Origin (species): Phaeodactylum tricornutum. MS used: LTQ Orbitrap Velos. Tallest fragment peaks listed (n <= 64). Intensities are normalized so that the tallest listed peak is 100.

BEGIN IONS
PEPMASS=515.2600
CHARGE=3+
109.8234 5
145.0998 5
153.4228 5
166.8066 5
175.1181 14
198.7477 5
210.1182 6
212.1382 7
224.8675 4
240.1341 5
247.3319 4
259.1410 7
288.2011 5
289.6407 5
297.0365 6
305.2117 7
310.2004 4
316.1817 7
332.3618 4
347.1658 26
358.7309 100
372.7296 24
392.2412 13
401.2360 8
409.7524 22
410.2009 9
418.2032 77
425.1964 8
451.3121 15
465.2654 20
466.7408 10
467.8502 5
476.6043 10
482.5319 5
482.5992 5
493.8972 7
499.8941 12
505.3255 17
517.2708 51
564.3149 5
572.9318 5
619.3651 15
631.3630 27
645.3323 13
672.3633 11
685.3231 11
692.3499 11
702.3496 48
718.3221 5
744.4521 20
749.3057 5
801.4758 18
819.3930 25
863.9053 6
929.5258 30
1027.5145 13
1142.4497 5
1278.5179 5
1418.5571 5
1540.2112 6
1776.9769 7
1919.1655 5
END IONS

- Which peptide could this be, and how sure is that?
  [iTRAQ8plex]-SIGS[Phospho]IGQVAGDR
Assignment confidence: 0.99

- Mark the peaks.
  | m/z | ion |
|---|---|
| 418.2032 | y4 |
| 517.2708 | y5 |
| 702.3496 | y7 |
| 929.5258 | b7-H3PO4 |
| 631.3630 | b4-H3PO4 |
| 347.1658 | y3 |
| 744.4521 | b5-H3PO4 |
| 801.4758 | b6-H3PO4 |
| 505.3255 | b2 |
| 175.1181 | y1 |
| 392.2412 | b1 |
| 645.3323 | y6 |
| 1027.5145 | b7 |
| 685.3231 | y7-NH3 |
| 259.1410 | y5²⁺ |
| 305.2117 | intact tag |
| 482.5992 | parent-H3PO4³⁺ |

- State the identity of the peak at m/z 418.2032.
  The m/z 418.2032 peak is y4, meaning the last 4 residues (AGDR), charge 1+.